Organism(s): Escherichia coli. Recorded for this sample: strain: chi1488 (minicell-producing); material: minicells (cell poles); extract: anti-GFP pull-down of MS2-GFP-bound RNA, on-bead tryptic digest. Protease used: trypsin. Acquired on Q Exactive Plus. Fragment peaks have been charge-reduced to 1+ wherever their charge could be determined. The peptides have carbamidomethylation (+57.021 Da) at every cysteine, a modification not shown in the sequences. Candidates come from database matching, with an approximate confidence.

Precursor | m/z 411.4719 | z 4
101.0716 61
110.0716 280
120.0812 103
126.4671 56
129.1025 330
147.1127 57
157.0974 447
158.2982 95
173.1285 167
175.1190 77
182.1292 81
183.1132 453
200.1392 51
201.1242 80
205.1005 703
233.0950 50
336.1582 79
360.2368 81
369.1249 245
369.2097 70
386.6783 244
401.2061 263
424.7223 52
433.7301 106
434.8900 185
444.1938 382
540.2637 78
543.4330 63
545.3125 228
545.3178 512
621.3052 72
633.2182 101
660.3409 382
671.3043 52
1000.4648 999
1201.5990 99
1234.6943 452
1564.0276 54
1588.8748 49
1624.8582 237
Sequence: QVLTHGFTVDGQGRK, 0.90
Modified residues: none
Elemental formula: C71H115N23O22
Precursor mass error: -0.1 ppm
Matched intensity: 31%
Bonds covered: 6 of 14
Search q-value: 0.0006
Source protein: Isoleucine--tRNA ligase (ileS, Q8XA49)
Position in protein: 588-602
Species: Escherichia coli
Observed mass: 1641.858 Da
Identified fragments: y5 = 545.3178; y6 = 660.3409; y1-H2O = 129.1025; H immonium = 110.0716; y11+++ = 401.2061; y12+++ = 434.8900; b8-H2O++ = 433.7301; F immonium = 120.0812; y11 = 1201.5990; y3 = 360.2368; a1 = 101.0716; y1 = 147.1127; a2 = 200.1392